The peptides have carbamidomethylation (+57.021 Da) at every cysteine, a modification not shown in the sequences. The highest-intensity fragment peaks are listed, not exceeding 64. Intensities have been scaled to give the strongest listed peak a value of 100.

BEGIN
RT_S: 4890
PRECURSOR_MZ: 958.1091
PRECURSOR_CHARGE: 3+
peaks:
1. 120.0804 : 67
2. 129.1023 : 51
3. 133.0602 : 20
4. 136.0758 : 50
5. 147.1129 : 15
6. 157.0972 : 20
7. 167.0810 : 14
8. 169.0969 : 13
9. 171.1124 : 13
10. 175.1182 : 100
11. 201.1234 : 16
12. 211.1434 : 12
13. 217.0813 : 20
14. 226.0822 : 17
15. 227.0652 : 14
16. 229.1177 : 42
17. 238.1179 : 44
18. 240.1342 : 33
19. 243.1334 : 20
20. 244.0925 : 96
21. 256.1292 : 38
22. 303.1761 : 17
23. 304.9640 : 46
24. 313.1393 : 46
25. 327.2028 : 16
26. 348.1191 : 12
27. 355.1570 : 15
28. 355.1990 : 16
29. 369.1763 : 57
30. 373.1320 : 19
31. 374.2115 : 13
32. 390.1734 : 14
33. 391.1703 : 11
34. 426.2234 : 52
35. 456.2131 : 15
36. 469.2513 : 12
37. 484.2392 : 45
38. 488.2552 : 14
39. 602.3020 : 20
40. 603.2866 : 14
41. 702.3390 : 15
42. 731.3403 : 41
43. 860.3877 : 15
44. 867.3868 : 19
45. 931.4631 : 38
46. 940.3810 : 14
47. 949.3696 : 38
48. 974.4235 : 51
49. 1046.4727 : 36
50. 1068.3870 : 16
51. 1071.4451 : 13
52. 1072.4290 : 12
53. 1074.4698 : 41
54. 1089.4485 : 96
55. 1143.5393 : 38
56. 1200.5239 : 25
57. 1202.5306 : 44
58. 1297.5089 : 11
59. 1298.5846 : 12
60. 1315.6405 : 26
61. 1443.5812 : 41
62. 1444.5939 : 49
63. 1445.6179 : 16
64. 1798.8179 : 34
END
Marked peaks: 175.1182 [y1] | 303.1761 [y2] | 374.2115 [y3] | 488.2552 [y4] | 602.3020 [y5] | 731.3403 [y6] | 860.3877 [y7] | 974.4235 [y8] | 1089.4485 [y9] | 1202.5306 [y10] | 244.0925 [b2] | 373.1320 [b3] | 1074.4698 [b10] | 1071.4451 [y9-H2O] | 1072.4290 [y9-NH3] | 1298.5846 [y11-NH3] | 226.0822 [b2-H2O] | 227.0652 [b2-NH3] | 1046.4727 [a10] | 238.1179 [PSA-H2O internal] | 240.1342 [PAA internal] | 256.1292 [PSA internal] | 355.1570 [QEP internal] | 355.1990 [VPSA internal] | 369.1763 [EPAA internal] | 484.2392 [PSAVE internal] | 120.0804 [imm. F]
Candidate peptides:
#1 DQEPAAESFVPSAVELLDNEENNAQR (99%)
Mass error: -3.6 ppm
Explained intensity: 52%
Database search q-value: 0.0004
Observed mass: 2871.305 Da
Residues whose order the peaks leave open: D1-Q2, P4-V10, P11-L16

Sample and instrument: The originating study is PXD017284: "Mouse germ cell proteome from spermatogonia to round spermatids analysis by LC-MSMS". Sampled organism(s): Mus musculus. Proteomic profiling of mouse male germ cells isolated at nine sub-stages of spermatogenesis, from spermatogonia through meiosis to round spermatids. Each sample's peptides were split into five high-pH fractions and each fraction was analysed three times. Sample conditions: material: male germ cells; fraction: fraction 1. Protease for the digest: trypsin. Spectra were acquired by HCD fragmentation; the instrument was Q Exactive HF.